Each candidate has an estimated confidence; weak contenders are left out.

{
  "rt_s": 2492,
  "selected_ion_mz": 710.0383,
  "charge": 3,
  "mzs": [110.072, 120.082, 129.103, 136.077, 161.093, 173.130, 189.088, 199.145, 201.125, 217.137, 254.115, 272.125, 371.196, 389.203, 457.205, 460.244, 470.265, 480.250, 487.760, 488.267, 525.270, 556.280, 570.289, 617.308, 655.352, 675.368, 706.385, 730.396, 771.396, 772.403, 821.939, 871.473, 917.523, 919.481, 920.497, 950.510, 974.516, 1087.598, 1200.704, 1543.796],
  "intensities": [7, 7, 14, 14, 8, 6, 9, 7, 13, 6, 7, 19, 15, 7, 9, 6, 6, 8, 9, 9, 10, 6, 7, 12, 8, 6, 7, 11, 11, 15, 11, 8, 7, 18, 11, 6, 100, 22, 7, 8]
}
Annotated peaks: 675.37 -> y6, 919.48 -> y8, 460.24 -> y8 2+, 917.52 -> b8, 110.07 -> immonium H, 120.08 -> immonium F, 136.08 -> immonium Y
Interpretation: VHLIEPLDYEPFANLMAR
Match confidence: 60%
Competing matches: something unlisted, probability 40%
Measured neutral mass: 2127.093 Da
Probably mixed in: TSTVVVGGDNLLPFLHFEGK (3+, m/z 710.72): 189.09 -> b2, 389.20 -> b4, 617.31 -> y5, 974.52 -> y8, 1087.60 -> y9, 1543.80 -> y14

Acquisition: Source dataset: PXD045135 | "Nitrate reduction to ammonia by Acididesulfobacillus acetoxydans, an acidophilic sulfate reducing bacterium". The sample was sourced from Acididesulfobacillus acetoxydans. The sample: strain: DSM 29876; material: cells; medium: anoxic basal medium with glycerol and yeast extract; time: mid-exponential phase; treatment: sulfate as electron acceptor (20 mM sulfate). The digest was prepared with trypsin. Instrument: Orbitrap Exploris 480 (fragmentation by HCD).